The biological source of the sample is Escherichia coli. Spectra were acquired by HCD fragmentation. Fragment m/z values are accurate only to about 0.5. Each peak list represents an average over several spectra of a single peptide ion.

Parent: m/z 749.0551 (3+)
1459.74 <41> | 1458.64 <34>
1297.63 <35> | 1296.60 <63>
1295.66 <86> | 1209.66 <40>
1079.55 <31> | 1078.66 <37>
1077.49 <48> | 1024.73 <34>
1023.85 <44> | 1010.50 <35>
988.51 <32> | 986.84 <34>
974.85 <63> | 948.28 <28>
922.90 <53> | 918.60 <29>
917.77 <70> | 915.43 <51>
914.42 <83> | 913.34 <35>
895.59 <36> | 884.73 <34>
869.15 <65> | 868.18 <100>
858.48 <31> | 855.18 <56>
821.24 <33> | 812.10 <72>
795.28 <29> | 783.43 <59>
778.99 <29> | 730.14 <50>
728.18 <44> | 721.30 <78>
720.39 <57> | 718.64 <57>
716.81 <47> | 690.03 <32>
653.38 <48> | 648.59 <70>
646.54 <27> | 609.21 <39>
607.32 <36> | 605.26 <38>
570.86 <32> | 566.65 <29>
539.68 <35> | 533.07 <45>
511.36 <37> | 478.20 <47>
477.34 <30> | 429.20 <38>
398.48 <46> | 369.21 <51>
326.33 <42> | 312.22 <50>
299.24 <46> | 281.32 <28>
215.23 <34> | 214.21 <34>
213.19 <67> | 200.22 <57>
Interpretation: AKVLVLYYSMYGHIETMAR (0.99)
Molecular formula: C103H161N25O27S2 | Calculated mass: 2244.1435 Da | Intensity explained: 39% | Bonds covered: 12 of 18
Fragment matches: 868.18 y14²⁺ | 1295.66 y11 | 914.42 y8 | 648.59 y11²⁺ | 917.77 y15²⁺ | 1296.60 y11+i | 200.22 b2 | 720.39 y6 | 915.43 y8+i | 730.14 y12²⁺ | 1077.49 y9 | 478.20 y4 | 299.24 b3 | 1023.85 y17²⁺ | 605.26 y10²⁺ | 1078.66 y9+i | 511.36 b5 | 607.32 y5 | 539.68 y9²⁺ | 1458.64 y12 | 884.73 b15²⁺ | 281.32 b3-H2O